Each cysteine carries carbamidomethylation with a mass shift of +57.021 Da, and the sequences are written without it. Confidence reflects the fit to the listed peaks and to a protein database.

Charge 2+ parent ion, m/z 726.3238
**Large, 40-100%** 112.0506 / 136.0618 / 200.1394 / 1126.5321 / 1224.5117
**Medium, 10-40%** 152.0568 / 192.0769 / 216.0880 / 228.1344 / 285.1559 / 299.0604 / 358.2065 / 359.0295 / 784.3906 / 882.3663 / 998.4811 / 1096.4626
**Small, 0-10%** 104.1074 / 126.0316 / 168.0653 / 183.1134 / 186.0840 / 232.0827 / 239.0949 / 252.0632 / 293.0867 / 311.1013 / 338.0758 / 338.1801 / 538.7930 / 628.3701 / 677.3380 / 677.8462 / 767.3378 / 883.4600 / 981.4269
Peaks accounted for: 358.21 -> y4+ | 767.34 -> y7+ +IES[Phospho] | 882.37 -> y8+ +D | 981.43 -> y9+ +V | 1096.46 -> y10+ +D | 1224.51 -> y12+ +GA | 228.13 -> b2+ +NI | 285.16 -> b3+ +G | 784.39 -> y8-H3PO4+ | 883.46 -> y9-H3PO4+ | 998.48 -> y10-H3PO4+ | 1126.53 -> y12-H3PO4+ | 338.18 -> b4-H2O+ | 200.14 -> a2+ | 677.34 -> parent-H3PO4++
Proposed peptide: NIGADVDIES[Phospho]PGGK - almost certain
PTMs: phosphorylation on S10 | Chemical formula: C57H95N16O26P | Theoretical neutral mass: 1450.6341 Da | Matched intensity: 55% | Bond coverage: 7 of 13 | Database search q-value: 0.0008 | Protein match: PDZ domain-containing protein (A0A913X8C2) | Protein's organism: Exaiptasia diaphana | Observed mass: 1450.633 Da | Residues the ladder does not order: N1-I2, I8-S10, P11-K14

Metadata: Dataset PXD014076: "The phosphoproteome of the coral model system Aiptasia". Sample organism: Exaiptasia diaphana. The sample: material: whole anemones; extract: TiO2 phosphopeptide enrichment after high pH fractionation. For digestion, trypsin was used. Fragment m/z values are singly charged equivalents where a charge could be assigned, and as recorded otherwise.